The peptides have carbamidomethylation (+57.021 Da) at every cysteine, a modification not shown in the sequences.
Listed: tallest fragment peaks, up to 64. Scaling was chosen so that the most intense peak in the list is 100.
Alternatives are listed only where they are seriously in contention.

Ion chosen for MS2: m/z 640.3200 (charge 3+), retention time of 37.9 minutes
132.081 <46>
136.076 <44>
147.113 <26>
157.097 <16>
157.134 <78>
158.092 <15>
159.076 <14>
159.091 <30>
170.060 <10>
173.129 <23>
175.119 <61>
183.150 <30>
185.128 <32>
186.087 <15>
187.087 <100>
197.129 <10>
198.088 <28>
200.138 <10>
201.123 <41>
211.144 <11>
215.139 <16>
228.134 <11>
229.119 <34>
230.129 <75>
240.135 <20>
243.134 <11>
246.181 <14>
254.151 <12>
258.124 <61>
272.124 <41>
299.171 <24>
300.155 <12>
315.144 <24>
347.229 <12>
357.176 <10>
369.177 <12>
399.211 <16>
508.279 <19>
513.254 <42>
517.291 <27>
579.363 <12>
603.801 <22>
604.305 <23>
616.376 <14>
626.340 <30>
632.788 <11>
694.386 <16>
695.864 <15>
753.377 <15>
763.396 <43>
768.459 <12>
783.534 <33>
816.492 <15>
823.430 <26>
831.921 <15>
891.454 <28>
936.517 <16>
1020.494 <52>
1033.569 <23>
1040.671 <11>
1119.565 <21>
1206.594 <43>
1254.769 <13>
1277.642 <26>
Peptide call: AWGVDLASVEQHINSHR (0.99)
Modifications: none | Elemental formula: C83H127N27O26 | Cleavages seen: 14 of 16 | Protein match: Desmoplakin (DSP, P15924) | Position in protein: 206-222 | Neutral mass: 1917.938 Da | Residues the ladder does not order: A1-W2, S15-H16
Ions assigned:
132.081 <46> <unknown>
136.076 <44> <unknown>
147.113 <26> <unknown>
157.097 <16> <unknown>
157.134 <78> <unknown>
158.092 <15> <y1-NH3>
159.076 <14> <unknown>
159.091 <30> <imm(W)>
170.060 <10> <unknown>
173.129 <23> <unknown>
175.119 <61> <y1>
183.150 <30> <unknown>
185.128 <32> <unknown>
186.087 <15> <unknown>
187.087 <100> <unknown>
197.129 <10> <unknown>
198.088 <28> <unknown>
200.138 <10> <unknown>
201.123 <41> <unknown>
211.144 <11> <unknown>
215.139 <16> <unknown>
228.134 <11> <unknown>
229.119 <34> <unknown>
230.129 <75> <a2>
240.135 <20> <unknown>
243.134 <11> <unknown>
246.181 <14> <unknown>
254.151 <12> <unknown>
258.124 <61> <b2>
272.124 <41> <internal GVD>
299.171 <24> <unknown>
300.155 <12> <internal DLA>
315.144 <24> <b3>
347.229 <12> <unknown>
357.176 <10> <internal VEQ>
369.177 <12> <unknown>
399.211 <16> <y3>
508.279 <19> <unknown>
513.254 <42> <y4>
517.291 <27> <unknown>
579.363 <12> <unknown>
603.801 <22> <y10²⁺>
604.305 <23> <y10²⁺ 13C>
616.376 <14> <unknown>
626.340 <30> <y5>
632.788 <11> <unknown>
694.386 <16> <unknown>
695.864 <15> <y12²⁺>
753.377 <15> <y13²⁺>
763.396 <43> <y6>
768.459 <12> <unknown>
783.534 <33> <unknown>
816.492 <15> <unknown>
823.430 <26> <unknown>
831.921 <15> <unknown>
891.454 <28> <y7>
936.517 <16> <unknown>
1020.494 <52> <y8>
1033.569 <23> <unknown>
1040.671 <11> <unknown>
1119.565 <21> <y9>
1206.594 <43> <y10>
1254.769 <13> <unknown>
1277.642 <26> <y11>

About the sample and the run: Sample source (organism): Homo sapiens. Conditions of this sample: material: lung tissue; clinical group: lung squamous cell carcinoma tumor; method: label-free LC-MS/MS, Q Exactive, basic reversed-phase fractionation; fraction: bRPLC fraction 06. Fragmentation was carried out by HCD.